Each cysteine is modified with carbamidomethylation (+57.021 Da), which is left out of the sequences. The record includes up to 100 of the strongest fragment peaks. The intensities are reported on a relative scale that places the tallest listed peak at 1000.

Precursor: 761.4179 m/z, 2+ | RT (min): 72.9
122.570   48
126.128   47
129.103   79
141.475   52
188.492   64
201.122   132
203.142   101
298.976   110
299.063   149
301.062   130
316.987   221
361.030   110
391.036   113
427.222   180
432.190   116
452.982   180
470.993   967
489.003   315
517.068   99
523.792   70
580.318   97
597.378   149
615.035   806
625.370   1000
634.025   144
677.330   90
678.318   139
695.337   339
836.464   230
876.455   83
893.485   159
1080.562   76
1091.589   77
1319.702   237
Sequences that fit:
  KGVSGPVPNGPTLDIA 0.90
Formula: C67H112N18O22
Error: +0.9 ppm
Matched intensity: 32%
Cleavages seen: 5 of 15
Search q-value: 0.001
Measured neutral mass: 1520.821 Da
Specificity: one end was not made by the enzyme
Order taken from the database: K1-V7, P8-N9, P11-T12, L13-D14, I15-A16
Fragment matches:
y2+ 203.142
b7+ 625.370
b9+ 836.464
b10+ 893.485
b12+ 1091.589
b14+ 1319.702
b10-NH3+ 876.455
a7+ 597.378
int(PTLD) 427.222

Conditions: Source organism: Arabidopsis thaliana. For digestion, trypsin was used. Recorded with HCD fragmentation (instrument: Orbitrap Fusion Lumos).